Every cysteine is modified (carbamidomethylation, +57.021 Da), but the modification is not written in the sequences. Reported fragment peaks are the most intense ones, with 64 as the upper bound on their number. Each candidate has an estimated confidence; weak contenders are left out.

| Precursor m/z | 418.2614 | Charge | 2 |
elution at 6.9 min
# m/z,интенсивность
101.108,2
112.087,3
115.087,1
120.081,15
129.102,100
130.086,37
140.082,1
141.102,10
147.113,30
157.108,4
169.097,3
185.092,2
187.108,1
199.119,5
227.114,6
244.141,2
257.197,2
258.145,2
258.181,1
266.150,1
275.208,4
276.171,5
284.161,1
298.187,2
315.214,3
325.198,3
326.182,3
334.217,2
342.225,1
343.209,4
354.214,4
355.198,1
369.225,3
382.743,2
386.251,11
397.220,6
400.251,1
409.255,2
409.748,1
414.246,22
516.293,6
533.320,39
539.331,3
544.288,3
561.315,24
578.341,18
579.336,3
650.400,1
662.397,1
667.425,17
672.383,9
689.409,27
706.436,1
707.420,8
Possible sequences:
1) RSVAFKK (prob. 99%)
Modifications: none; Formula: C38H66N12O9; Theoretical neutral mass: 834.5076 Da; Error: +0.8 ppm; Cleavages seen: 5 of 6; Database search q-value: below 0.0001; Observed mass: 834.508 Da
Annotation:
immonium K	101.108
immonium R-17	112.087
immonium F	120.081
y1-18	129.102
y1-17	130.086
y1	147.113
SV-18 internal	169.097
SV internal	187.108
b2-17	227.114
b2	244.141
y2-18	257.197
SVA internal	258.145
y2-17	258.181
y2	275.208
FK internal	276.171
a3	315.214
b3-18	325.198
b3-17	326.182
b3	343.209
a4	386.251
b4-17	397.220
p-18^2	409.255
p-17^2	409.748
b4	414.246
a5	533.320
b5-17	544.288
b5	561.315
b6-17	672.383
b6	689.409

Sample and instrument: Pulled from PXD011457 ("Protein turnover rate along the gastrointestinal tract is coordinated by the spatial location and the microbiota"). The sample derives from Mus musculus. Recorded for this sample: fraction: SAX fraction pH 11. The proteins were cleaved with trypsin. How were the ions fragmented? By HCD.